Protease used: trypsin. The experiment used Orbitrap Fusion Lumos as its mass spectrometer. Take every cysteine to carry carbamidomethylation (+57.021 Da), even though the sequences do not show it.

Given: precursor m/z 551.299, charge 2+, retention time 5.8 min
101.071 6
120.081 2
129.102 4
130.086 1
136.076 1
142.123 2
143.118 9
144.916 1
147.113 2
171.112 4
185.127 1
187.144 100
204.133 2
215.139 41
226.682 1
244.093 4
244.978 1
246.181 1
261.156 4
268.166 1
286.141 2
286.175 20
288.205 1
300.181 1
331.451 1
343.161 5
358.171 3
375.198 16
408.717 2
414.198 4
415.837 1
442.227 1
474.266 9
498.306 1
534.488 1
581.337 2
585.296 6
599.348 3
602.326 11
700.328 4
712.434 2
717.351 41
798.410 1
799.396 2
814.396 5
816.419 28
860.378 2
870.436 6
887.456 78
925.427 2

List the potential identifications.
{"TLAVDQVNGGK": 0.99}

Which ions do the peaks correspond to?
101.071: imm Q; 129.102: y1-H2O; 130.086: y1-NH3; 143.118: int(AV-CO); 147.113: y1; 171.112: int(AV); 185.127: int(LA); 187.144: a2; 204.133: y2; 215.139: b2; 244.093: int(DQ); 261.156: y3; 268.166: b3-H2O; 286.141: int(AVD); 286.175: b3; 343.161: int(VDQ); 358.171: y4-NH3; 375.198: y4; 408.717: y8^2+; 414.198: int(AVDQ); 442.227: int(VDQV); 474.266: y5; 585.296: y6-NH3; 602.326: y6; 700.328: y7-NH3; 717.351: y7; 798.410: y8-H2O; 799.396: y8-NH3; 816.419: y8; 870.436: y9-NH3; 887.456: y9

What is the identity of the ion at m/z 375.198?
m/z 375.198 is due to y4, that is, the last 4 residues (NGGK), charge 1+.